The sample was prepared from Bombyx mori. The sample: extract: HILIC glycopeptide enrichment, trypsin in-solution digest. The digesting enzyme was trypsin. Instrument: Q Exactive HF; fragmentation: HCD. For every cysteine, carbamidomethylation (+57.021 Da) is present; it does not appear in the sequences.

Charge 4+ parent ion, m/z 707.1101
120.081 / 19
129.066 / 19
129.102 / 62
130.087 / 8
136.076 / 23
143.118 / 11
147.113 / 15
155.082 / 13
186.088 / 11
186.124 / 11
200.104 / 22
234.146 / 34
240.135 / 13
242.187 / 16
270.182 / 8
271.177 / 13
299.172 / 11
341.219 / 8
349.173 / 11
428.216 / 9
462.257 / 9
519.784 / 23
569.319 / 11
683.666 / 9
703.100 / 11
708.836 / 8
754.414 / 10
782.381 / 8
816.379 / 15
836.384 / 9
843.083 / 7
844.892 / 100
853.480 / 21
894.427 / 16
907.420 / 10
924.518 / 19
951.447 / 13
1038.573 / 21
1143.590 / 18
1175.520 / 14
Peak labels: y1+ 147.11, y2+ 234.15, y3+ 349.17, y4+ 462.26, y8+ 907.42, y10+ 1175.52, y12++ 708.84, y14++ 816.38, y15++ 844.89, y16++ 894.43, y17++ 951.45, y23+++ 843.08, b2+ 129.07, b3+ 200.10, b4+ 299.17, b5+ 428.22, b8+ 754.41, b9+ 853.48, b10+ 924.52, b11++ 519.78, b12++ 569.32, y1-H2O+ 129.10, y1-NH3+ 130.09, y15-NH3++ 836.38, a4+ 271.18, int. AN 186.09
Proposed sequence: AGAVEKPTVANVGSQLQHMCGLDIDSK, 0.99
Chemical formula: C118H197N35O41S2 | Monoisotopic mass: 2824.3848 Da | Intensity explained: 73% | Bonds covered: 17 of 26 | Neutral mass: 2824.411 Da